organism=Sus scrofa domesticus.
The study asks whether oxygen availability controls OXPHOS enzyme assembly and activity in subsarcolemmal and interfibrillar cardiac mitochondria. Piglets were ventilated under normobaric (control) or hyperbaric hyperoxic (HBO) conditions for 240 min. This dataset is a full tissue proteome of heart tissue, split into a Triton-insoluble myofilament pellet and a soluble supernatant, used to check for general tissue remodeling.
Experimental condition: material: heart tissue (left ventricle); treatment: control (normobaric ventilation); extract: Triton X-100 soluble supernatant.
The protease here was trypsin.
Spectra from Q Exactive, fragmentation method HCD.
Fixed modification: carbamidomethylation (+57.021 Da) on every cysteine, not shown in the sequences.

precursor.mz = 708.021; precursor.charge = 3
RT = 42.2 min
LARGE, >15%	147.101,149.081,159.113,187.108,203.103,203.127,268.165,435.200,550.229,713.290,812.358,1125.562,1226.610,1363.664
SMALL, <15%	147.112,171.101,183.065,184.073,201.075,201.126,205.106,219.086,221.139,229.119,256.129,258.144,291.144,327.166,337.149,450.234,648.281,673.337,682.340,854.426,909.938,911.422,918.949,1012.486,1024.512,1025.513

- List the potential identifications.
  VSVESSAVHTTLVVYDCQK
Posterior probability: 99%

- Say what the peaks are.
  y1 at 147.112, y3 at 435.200, y4 at 550.229, y5 at 713.290, y6 at 812.358, y7 at 911.422, y8 at 1024.512, y9 at 1125.562, y10 at 1226.610, y11 at 1363.664, y11++ at 682.340, y15++ at 854.426, y16++ at 918.949, b2 at 187.108, y2-NH3 at 258.144, y11-H2O++ at 673.337, y16-H2O++ at 909.938, b3-H2O at 268.165, a2 at 159.113, internal-TT at 203.103, internal-VE at 229.119, y8 isotope at 1025.513

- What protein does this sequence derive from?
  Titin (A0A480SN35), residues 14804 to 14822; number of other genes with the same peptide: 19.

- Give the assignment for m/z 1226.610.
  Ion: y10. m/z: 1226.610. Corresponds to the last 10 residues (TTLVVYDCQK), charge 1+.

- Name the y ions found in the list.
  y1, y3, y4, y5, y6, y7, y8, y9, y10, y11, y15 and y16.